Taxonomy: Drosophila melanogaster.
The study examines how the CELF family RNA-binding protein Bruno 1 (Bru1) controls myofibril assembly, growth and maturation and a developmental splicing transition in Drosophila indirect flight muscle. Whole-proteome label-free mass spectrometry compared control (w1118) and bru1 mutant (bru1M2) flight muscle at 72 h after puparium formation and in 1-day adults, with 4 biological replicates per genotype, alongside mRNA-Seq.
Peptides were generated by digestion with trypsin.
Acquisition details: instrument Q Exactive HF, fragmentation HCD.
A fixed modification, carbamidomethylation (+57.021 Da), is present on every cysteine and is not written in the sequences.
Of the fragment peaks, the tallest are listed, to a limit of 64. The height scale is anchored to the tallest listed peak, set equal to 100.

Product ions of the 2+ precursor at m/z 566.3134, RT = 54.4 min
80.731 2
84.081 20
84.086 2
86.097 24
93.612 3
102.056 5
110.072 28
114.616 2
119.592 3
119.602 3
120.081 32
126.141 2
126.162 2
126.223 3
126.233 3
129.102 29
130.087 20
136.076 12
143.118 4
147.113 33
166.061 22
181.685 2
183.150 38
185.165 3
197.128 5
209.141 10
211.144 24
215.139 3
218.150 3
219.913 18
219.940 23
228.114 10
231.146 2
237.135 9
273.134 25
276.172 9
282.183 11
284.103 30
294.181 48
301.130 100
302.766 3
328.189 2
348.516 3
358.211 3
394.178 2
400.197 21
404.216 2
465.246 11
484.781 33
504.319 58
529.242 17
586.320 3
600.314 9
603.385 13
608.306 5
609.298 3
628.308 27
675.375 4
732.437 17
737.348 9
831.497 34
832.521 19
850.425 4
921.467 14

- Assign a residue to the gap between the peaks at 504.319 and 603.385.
  Difference 99.066, in line with valine (V) (residue mass 99.068).

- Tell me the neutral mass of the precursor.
  With 1.00728 as the proton mass, (m/z − 1.00728) × 2 = 1130.612 Da.

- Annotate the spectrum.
  y1 +K 147.11 | y2 +F 294.18 | y4 +PI 504.32 | y5 +V 603.39 | y7 +VE 831.50 | y8²⁺ +H 484.78 | b2 +YH 301.13 | b3 +V 400.20 | b4 +E 529.24 | b5 +V 628.31 | y1-H2O 129.10 | y1-NH3 130.09 | y2-H2O 276.17 | a2 273.13 | a5 600.31 | internal-PI-CO 183.15 | internal-VP 197.13 | internal-HV-CO 209.14 | internal-PI 211.14 | internal-HV 237.14 | internal-VEV 328.19 | internal-PIF 358.21 | internal-HVEV 465.25 | K-NH3 immonium 84.08 | L/I immonium 86.10 | E immonium 102.06 | H immonium 110.07 | F immonium 120.08 | Y immonium 136.08

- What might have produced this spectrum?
  YHVEVPIFK
How sure: secure
Next best: -

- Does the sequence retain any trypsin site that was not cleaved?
  No site was missed.

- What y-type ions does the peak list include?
  y1, y2, y4, y5, y7 and y8.